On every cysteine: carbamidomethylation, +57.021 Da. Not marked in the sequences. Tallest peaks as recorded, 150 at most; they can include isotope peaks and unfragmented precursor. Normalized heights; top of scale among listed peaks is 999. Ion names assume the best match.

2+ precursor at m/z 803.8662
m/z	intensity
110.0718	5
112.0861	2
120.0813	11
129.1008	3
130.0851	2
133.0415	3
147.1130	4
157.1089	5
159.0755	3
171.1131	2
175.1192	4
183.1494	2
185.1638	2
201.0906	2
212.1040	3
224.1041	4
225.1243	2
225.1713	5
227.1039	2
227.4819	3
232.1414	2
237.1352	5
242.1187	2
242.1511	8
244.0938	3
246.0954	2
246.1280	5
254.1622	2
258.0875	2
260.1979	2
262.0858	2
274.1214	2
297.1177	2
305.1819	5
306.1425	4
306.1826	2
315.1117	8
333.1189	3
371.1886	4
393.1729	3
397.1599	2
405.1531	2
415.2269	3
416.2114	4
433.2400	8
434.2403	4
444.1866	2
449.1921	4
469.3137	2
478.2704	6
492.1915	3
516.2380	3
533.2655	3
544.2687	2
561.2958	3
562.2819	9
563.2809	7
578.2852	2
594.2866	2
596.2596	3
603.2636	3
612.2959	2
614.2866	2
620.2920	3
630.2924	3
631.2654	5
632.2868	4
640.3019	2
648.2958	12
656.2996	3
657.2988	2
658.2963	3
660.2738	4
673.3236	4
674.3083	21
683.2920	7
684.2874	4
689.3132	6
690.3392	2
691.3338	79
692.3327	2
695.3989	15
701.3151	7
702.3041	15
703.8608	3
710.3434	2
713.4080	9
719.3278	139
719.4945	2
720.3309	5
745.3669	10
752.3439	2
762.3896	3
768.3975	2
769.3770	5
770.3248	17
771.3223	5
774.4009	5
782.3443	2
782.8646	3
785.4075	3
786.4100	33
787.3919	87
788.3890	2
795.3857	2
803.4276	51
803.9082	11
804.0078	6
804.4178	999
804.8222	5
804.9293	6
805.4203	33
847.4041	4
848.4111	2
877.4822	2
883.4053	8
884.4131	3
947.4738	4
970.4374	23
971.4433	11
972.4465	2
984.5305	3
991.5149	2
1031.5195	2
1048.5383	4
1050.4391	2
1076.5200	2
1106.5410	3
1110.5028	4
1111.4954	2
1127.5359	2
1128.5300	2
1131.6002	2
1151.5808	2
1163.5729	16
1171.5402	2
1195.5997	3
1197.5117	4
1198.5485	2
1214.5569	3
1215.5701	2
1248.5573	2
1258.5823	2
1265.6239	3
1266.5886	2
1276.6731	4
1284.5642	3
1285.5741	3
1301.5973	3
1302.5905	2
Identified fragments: 970.44 = y(9) | 770.32 = y(7) | 971.44 = y(9) isotope | 120.08 = Imm-F | 883.41 = y(8) | 683.29 = y(6) | 157.11 = y(1)-H2O | 771.32 = y(7) isotope | 175.12 = y(1) | 1197.51 = y(11)-NH3 | 449.19 = y(4) | 306.14 = b(3) | 1110.50 = y(10)-NH3 | 1284.56 = y(12)-NH3 | 1301.60 = y(12) | 884.41 = y(8) isotope | 596.26 = y(5) | 159.08 = b(2) | 1285.57 = y(12)-NH3 isotope | 1214.56 = y(11) | 133.04 = Imm-C(cam) | 393.17 = b(4) | 1127.54 = y(10) | 112.09 = Imm-R-NH3 | 1302.59 = y(12) isotope | 1215.57 = y(11) isotope | 972.45 = y(9) 2nd isotope | 1198.55 = b(12)-NH3 | 1128.53 = y(10) isotope
Likeliest peptide: TGFSSR[Deamidated]SLSSFGGCR
Chance of being right: 0.40
Also possible: another sequence or form (confidence 0.60)
Observed mass: 1605.718 Da

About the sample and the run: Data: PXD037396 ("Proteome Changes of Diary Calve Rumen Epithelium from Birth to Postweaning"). Organism of origin: Bos taurus. Recorded for this sample: strain: Holstein; material: rumen epithelium. The proteins were cleaved with trypsin. Tandem mass spectra were obtained on Q Exactive HF by means of HCD fragmentation.